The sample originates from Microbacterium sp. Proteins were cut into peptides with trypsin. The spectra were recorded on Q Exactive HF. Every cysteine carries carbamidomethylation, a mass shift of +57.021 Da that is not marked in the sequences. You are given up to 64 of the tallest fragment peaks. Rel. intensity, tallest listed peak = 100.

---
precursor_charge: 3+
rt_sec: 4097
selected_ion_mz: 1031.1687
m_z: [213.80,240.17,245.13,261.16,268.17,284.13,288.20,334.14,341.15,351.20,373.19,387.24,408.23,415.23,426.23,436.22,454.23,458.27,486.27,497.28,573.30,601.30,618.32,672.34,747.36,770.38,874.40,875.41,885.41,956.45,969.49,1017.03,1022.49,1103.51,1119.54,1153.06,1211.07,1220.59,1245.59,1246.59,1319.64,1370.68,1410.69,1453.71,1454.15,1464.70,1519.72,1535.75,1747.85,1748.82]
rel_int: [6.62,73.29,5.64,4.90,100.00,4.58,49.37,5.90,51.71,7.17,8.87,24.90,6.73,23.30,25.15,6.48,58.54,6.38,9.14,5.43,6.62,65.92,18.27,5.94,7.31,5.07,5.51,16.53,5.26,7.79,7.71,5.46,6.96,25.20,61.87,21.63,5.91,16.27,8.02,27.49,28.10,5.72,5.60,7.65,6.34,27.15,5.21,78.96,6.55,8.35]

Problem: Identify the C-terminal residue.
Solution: Arginine, R.

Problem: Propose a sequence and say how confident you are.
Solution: GEPGIFADSGEKRPDAPFTPFQENSELR
Confidence: 0.99
Not ruled out: none

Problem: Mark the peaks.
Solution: y2 at 288.20, y5 at 618.32, y6 at 747.36, y7 at 875.41, y8 at 1022.49, y9 at 1119.54, y10 at 1220.59, y12 at 1464.70, y13 at 1535.75, y15 at 1747.85, y20^2 at 1153.06, y23^2 at 1319.64, b3 at 284.13, b4 at 341.15, b5 at 454.23, b6 at 601.30, b7 at 672.34, b9 at 874.40, y4-H2O at 486.27, b5-H2O at 436.22, a5 at 426.23, a6 at 573.30, internal PF at 245.13, internal IF at 261.16, internal PGI at 268.17, internal FAD at 334.14, internal PFQ at 373.19, internal PGIF at 415.23

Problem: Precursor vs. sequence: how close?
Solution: The error is +5.2 ppm relative to the theoretical m/z of 1031.1634.

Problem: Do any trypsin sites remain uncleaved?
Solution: 1, on the C-terminal side of K12.

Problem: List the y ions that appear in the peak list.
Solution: y2, y5, y6, y7, y8, y9, y10, y12, y13, y15, y20 and y23.

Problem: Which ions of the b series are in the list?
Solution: b3, b4, b5, b6, b7 and b9.